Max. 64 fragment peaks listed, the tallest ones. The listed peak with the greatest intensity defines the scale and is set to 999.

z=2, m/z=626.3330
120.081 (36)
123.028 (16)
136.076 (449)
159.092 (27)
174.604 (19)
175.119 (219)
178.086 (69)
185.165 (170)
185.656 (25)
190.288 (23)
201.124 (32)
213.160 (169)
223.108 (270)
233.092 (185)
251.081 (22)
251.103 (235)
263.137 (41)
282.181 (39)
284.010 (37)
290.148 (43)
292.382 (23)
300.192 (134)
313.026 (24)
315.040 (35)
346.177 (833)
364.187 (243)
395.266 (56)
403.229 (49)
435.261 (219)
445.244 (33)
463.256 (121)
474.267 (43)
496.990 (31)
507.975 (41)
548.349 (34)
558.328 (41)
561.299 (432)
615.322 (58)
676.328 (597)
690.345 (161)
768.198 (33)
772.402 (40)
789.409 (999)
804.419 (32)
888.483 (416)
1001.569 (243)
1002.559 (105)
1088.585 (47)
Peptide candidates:
1. YSLVLDSALDR (prob. 99%)
Calculated mass: 1250.6507 Da
Neutral mass: 1250.651 Da
Fragment assignments:
175.119	y(1) +R
290.148	y(2) +D
403.229	y(3) +L
474.267	y(4) +A
561.299	y(5) +S
676.328	y(6) +D
789.409	y(7) +L
888.483	y(8) +V
1001.569	y(9) +L
1088.585	y(10) +S
251.103	b(2) +YS
364.187	b(3) +L
463.256	b(4) +V
233.092	b(2)-H2O
346.177	b(3)-H2O
445.244	b(4)-H2O
558.328	b(5)-H2O
223.108	a(2)
435.261	a(4)
185.165	internal LV-CO
201.124	internal SL
213.160	internal LV
282.181	internal SLV-H2O
300.192	internal SLV
136.076	imm Y

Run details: This sample is of Homo sapiens origin. Frag. method: HCD.